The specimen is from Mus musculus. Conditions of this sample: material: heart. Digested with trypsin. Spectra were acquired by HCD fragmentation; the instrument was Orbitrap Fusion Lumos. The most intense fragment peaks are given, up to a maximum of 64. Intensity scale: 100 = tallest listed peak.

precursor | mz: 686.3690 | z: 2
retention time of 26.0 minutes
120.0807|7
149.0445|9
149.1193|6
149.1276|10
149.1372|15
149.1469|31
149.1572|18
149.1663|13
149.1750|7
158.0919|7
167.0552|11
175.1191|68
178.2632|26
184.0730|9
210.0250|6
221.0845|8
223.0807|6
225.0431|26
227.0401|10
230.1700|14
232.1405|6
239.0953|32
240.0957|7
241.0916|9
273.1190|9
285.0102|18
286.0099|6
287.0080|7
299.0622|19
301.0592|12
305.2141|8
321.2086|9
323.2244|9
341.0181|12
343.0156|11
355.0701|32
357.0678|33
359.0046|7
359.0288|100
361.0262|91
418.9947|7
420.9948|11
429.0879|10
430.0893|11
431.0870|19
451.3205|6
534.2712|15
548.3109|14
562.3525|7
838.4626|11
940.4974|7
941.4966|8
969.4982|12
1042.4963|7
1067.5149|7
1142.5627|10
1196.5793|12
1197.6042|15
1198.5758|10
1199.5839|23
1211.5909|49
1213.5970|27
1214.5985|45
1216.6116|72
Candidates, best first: {"FEK[+304.2071]EMIDR": "60%", "another sequence or form": "40%"}
Measured neutral mass: 1370.723 Da
Peaks accounted for:
120.0807 → imm. F
158.0919 → y1-17
175.1191 → y1
273.1190 → y2-17
305.2141 → intact tag
534.2712 → y4
548.3109 → y6(2+)
838.4626 → b4
969.4982 → b5
1197.6042 → b7